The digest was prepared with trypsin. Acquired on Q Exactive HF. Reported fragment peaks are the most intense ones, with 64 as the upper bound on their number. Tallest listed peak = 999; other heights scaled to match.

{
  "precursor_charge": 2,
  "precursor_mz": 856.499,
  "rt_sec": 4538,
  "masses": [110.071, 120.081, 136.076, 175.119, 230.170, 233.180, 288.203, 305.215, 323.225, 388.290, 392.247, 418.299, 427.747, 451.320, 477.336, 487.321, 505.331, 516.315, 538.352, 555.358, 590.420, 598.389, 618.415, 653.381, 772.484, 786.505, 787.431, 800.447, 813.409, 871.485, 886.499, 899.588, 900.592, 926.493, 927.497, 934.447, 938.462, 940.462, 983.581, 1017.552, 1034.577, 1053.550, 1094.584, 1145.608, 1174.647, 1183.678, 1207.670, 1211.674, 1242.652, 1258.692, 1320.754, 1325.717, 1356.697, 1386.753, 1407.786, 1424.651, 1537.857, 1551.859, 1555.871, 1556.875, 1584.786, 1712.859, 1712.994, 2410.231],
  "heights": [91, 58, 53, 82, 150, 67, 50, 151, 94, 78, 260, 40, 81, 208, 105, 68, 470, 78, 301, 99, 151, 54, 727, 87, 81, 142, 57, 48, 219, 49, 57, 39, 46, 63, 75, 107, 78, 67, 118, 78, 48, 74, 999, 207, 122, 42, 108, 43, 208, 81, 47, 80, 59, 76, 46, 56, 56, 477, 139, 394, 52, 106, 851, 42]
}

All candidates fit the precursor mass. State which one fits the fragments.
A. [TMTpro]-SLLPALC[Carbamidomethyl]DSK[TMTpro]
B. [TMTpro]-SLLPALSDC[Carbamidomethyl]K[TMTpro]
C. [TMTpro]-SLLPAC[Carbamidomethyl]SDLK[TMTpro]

Answer: A, [TMTpro]-SLLPALC[Carbamidomethyl]DSK[TMTpro].

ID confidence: near certain
Peak identities:
y1 451.32
y2 538.35
y3 653.38
y4 813.41
y5 926.49
y7 1094.58
y8 1207.67
y9 1320.75
b1 392.25
b2 505.33
b3 618.42
b5 786.51
b6 899.59
b8 1174.65
b2-H2O 487.32
a2 477.34
a3 590.42
intact tag 305.22
y5 13C 927.50